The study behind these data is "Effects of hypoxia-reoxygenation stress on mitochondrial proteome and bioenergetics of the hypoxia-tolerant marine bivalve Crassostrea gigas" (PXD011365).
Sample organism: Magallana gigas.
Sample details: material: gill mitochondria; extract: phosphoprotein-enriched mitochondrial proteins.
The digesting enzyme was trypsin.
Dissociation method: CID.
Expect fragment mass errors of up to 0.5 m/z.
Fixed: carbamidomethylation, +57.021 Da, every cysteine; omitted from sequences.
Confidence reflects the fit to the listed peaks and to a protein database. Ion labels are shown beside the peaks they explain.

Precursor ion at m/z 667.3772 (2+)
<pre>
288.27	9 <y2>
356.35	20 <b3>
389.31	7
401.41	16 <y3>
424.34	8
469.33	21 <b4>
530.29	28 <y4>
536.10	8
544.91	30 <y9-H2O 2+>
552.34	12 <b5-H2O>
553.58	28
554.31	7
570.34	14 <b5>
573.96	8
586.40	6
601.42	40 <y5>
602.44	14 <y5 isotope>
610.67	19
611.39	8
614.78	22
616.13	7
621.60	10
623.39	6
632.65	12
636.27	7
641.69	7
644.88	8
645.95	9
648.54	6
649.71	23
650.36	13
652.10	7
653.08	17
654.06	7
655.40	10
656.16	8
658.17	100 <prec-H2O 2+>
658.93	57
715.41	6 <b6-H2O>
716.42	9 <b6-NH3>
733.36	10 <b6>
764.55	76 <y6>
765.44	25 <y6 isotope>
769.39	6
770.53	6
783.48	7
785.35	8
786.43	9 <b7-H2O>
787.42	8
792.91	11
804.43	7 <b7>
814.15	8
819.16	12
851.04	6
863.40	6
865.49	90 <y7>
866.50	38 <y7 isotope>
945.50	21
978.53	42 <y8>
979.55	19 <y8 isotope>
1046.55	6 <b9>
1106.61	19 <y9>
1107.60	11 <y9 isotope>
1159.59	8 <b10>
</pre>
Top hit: LNQLTYAEIIR, probability 0.99
Modifications: none
Error: -0.2 ppm
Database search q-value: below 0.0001
Neutral mass: 1332.740 Da